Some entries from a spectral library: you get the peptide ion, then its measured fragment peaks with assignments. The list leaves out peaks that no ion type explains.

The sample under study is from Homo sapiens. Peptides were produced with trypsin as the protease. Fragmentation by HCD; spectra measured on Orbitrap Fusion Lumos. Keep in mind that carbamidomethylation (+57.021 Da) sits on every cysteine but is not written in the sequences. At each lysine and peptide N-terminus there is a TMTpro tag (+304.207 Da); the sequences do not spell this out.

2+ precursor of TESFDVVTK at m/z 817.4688
(305.215, 13) = whole tag,
(378.268, 3) = a1,
(406.263, 18) = b1,
(451.321, 36) = y1,
(479.178, 2) = int ESFD,
(507.311, 4) = a2,
(517.295, 2) = b2-18,
(535.305, 22) = b2,
(552.368, 61) = y2,
(594.342, 3) = a3,
(604.326, 2) = b3-18,
(622.337, 17) = b3,
(651.437, 40) = y3,
(732.494, 2) = y4-18,
(741.411, 6) = a4,
(750.505, 40) = y4,
(751.396, 3) = b4-18,
(769.406, 13) = b4,
(808.464, 17) = p-18^2,
(865.532, 20) = y5,
(866.421, 3) = b5-18,
(884.433, 100) = b5,
(955.506, 7) = a6,
(965.489, 2) = b6-18,
(983.501, 67) = b6,
(1012.600, 12) = y6,
(1054.573, 5) = a7,
(1064.558, 3) = b7-18,
(1082.569, 65) = b7,
(1099.631, 20) = y7,
(1155.621, 2) = a8,
(1165.606, 9) = b8-18,
(1183.616, 21) = b8,
(1210.663, 2) = y8-18,
(1228.674, 13) = y8
Confidence in the match: 0.99

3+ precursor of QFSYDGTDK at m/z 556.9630
(120.081, 30) = Imm-F,
(136.076, 88) = Imm-Y,
(141.066, 3) = int GT-18,
(159.077, 3) = int GT,
(173.056, 4) = int DG,
(189.087, 4) = int TD-28,
(199.071, 3) = int TD-18,
(207.113, 3) = int FS-28,
(217.082, 4) = int TD,
(217.097, 5) = int FS-18,
(223.108, 13) = int SY-28,
(235.108, 3) = int FS,
(251.103, 7) = int SY,
(256.093, 9) = int DGT-18,
(274.103, 5) = int DGT,
(279.097, 15) = int YD,
(283.677, 5) = y2^2,
(305.214, 19) = whole tag,
(336.119, 4) = int YDG,
(353.706, 21) = y4-18^2,
(366.129, 6) = int SYD,
(405.278, 8) = a1,
(411.220, 4) = y5-18^2,
(433.273, 87) = b1,
(451.320, 100) = y1,
(552.347, 11) = a2,
(566.347, 83) = y2,
(580.342, 62) = b2,
(639.379, 13) = a3,
(649.363, 39) = b3-18,
(667.374, 72) = b3,
(706.406, 15) = y4-18,
(724.416, 22) = y4,
(802.440, 8) = a4,
(812.426, 6) = b4-18,
(821.432, 16) = y5-18,
(830.437, 13) = b4,
(839.442, 15) = y5,
(945.462, 20) = b5,
(1002.488, 8) = b6
Confidence in the match: 0.99

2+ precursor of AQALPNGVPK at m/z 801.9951
(212.103, 1) = int PN,
(269.124, 3) = int PNG,
(305.214, 6) = whole tag,
(348.257, 4) = a1,
(368.193, 3) = int PNGV,
(376.251, 16) = b1,
(451.320, 5) = y1,
(476.315, 2) = a2,
(504.310, 16) = b2,
(547.353, 4) = a3,
(548.373, 100) = y2,
(575.347, 45) = b3,
(647.442, 3) = y3,
(660.437, 10) = a4,
(688.432, 68) = b4,
(704.463, 6) = y4,
(793.483, 6) = p-17^2,
(818.505, 3) = y5,
(898.532, 5) = y6-17,
(915.558, 47) = y6,
(956.548, 11) = b7,
(1027.622, 7) = a8,
(1028.639, 6) = y7,
(1038.590, 2) = b8-17,
(1055.617, 25) = b8,
(1099.679, 3) = y8,
(1227.738, 2) = y9
Confidence in the match: 0.99

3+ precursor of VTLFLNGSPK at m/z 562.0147
(120.081, 32) = Imm-F,
(144.077, 1) = int NG-28,
(172.072, 7) = int NG,
(228.134, 5) = int LN,
(233.165, 5) = int LF-28,
(259.104, 2) = int NGS,
(261.160, 3) = int LF,
(274.690, 41) = y2^2,
(285.156, 3) = int LNG,
(305.214, 6) = whole tag,
(337.712, 2) = y4-18^2,
(376.288, 3) = a1,
(404.283, 12) = b1,
(451.320, 30) = y1,
(487.320, 7) = b2-18,
(505.331, 20) = b2,
(548.373, 100) = y2,
(590.420, 6) = a3,
(600.405, 8) = b3-18,
(618.415, 67) = b3,
(635.405, 5) = y3,
(674.416, 3) = y4-18,
(692.426, 11) = y4,
(737.488, 9) = a4,
(765.483, 80) = b4,
(789.443, 3) = y5-17,
(806.469, 5) = y5,
(850.573, 2) = a5,
(878.567, 18) = b5,
(992.611, 3) = b6,
(1049.630, 2) = b7
Confidence in the match: 0.99